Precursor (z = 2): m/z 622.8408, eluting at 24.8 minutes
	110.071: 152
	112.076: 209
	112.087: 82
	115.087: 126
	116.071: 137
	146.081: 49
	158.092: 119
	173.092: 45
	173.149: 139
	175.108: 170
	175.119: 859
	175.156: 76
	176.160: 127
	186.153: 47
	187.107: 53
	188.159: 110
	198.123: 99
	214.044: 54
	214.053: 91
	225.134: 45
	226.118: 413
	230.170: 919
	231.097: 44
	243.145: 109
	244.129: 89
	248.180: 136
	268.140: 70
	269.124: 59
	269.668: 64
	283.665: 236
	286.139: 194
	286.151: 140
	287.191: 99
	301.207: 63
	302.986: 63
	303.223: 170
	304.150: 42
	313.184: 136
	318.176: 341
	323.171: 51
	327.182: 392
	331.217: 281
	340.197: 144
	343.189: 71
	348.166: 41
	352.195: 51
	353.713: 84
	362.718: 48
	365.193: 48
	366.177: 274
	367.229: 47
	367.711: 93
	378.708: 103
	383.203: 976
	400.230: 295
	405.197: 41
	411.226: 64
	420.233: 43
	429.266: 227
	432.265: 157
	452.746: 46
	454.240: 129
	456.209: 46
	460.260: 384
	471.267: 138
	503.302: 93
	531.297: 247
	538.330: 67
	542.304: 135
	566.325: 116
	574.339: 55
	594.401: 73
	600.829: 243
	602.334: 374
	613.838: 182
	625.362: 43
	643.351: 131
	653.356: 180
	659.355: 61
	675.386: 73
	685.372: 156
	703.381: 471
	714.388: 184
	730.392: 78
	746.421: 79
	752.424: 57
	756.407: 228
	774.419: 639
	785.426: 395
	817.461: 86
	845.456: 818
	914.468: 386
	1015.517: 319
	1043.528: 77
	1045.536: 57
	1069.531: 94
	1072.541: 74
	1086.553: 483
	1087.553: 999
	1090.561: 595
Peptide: [+229.1629]-TEAEALEPR - possible, 55%
Neutral mass: 1243.667 Da
Interpreted peaks: 112.087 (Imm-R-NH3); 158.092 (y1-NH3); 175.119 (y1); 230.170 (cleaved tag); 303.223 (a1); 331.217 (b1); 383.203 (y3-H2O); 411.226 (int. ALEP); 432.265 (a2); 460.260 (b2); 503.302 (a3); 531.297 (b3); 613.838 (prec-H2O 2+)

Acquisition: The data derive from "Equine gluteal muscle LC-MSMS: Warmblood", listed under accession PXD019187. organism=Equus caballus. The study asks which molecular changes drive myofibrillar myopathy (MFM) in Warmblood horses. Gluteus medius biopsies from 5 MFM and 4 control Warmblood horses were profiled by TMT10 quantitative proteomics alongside a separate mRNA-seq dataset. Experimental condition: strain: Warmblood; material: gluteus medius muscle; mixed groups: myofibrillar myopathy and control horses in one TMT10 set; extract: RIPA buffer protein extract, tryptic peptides. enzyme=trypsin. Acquisition was done on Q Exactive HF.